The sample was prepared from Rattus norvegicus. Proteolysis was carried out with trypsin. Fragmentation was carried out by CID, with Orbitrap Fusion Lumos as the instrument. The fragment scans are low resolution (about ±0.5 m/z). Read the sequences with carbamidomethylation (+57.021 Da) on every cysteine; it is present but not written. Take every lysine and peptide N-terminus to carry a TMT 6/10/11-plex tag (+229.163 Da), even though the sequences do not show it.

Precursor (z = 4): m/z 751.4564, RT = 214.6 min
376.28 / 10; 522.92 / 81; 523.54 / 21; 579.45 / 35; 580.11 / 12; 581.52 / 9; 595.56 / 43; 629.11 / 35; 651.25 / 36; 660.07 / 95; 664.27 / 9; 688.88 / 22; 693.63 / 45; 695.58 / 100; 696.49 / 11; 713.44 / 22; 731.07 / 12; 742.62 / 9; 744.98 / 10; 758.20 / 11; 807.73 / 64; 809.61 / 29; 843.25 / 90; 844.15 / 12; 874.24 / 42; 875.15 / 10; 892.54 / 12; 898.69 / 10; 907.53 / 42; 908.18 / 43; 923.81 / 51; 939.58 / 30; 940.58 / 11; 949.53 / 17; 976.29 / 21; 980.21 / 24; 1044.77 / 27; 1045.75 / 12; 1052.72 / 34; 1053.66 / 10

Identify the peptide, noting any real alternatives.
VLLASPELHEAVEEVLPTLKK
Probability: 99%

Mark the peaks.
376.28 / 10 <y1+>; 522.92 / 81 <y5++>; 523.54 / 21 <?>; 579.45 / 35 <y6++>; 580.11 / 12 <?>; 581.52 / 9 <?>; 595.56 / 43 <b9++>; 629.11 / 35 <y7++>; 651.25 / 36 <y13+++ or b10-H2O++>; 660.07 / 95 <b10++>; 664.27 / 9 <?>; 688.88 / 22 <y14+++>; 693.63 / 45 <y8++>; 695.58 / 100 <b11++>; 696.49 / 11 <?>; 713.44 / 22 <b5+>; 731.07 / 12 <?>; 742.62 / 9 <?>; 744.98 / 10 <b12++>; 758.20 / 11 <y9++ or y16-H2O+++>; 807.73 / 64 <y10++>; 809.61 / 29 <b13++>; 843.25 / 90 <y11++>; 844.15 / 12 <?>; 874.24 / 42 <b14++>; 875.15 / 10 <?>; 892.54 / 12 <y20+++>; 898.69 / 10 <y12-H2O++>; 907.53 / 42 <y12++>; 908.18 / 43 <?>; 923.81 / 51 <b15++>; 939.58 / 30 <b7+>; 940.58 / 11 <b7+ iso1>; 949.53 / 17 <?>; 976.29 / 21 <y13++>; 980.21 / 24 <b16++>; 1044.77 / 27 <y5+>; 1045.75 / 12 <y5+ iso1>; 1052.72 / 34 <b8+>; 1053.66 / 10 <b8+ iso1>